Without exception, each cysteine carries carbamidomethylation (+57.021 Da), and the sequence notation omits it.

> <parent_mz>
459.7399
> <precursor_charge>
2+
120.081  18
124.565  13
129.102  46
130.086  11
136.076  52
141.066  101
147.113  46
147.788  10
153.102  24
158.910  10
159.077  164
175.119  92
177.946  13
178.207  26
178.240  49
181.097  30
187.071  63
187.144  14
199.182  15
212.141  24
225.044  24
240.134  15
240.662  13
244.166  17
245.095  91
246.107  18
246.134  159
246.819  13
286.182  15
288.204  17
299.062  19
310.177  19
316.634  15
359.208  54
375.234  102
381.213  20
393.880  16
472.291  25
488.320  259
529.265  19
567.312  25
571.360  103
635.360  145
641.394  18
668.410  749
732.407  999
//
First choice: GEPM[Oxidation]ISIR [high, 99%]
Mods: oxidation on M4 | Explained intensity: 74% | Backbone bonds with an ion: 6 of 7 | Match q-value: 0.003 | From protein: Protein PRRC1-like isoform X1 (LOC113504899, A0A7E5WR34) | Protein's organism: Trichoplusia ni | Measured neutral mass: 917.465 Da
Peak assignments: 175.119 y1 | 288.204 y2 | 375.234 y3 | 488.320 y4 | 635.360 y5 | 732.407 y6 | 187.071 b2 | 571.360 y5-CH4SO | 668.410 y6-CH4SO | 159.077 a2 | 245.095 internal-PM[Oxidation]

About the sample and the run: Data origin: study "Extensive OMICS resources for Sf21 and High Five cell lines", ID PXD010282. The study covers Spodoptera frugiperda and Trichoplusia ni. Sample conditions: strain: High Five; material: cells; extract: tryptic peptides, high pH reversed-phase prefractionated; method: MaxQuant Andromeda peak list, HCD FTMS. Enzyme: trypsin. The software merged each recognised isotope cluster into one peak at charge 1.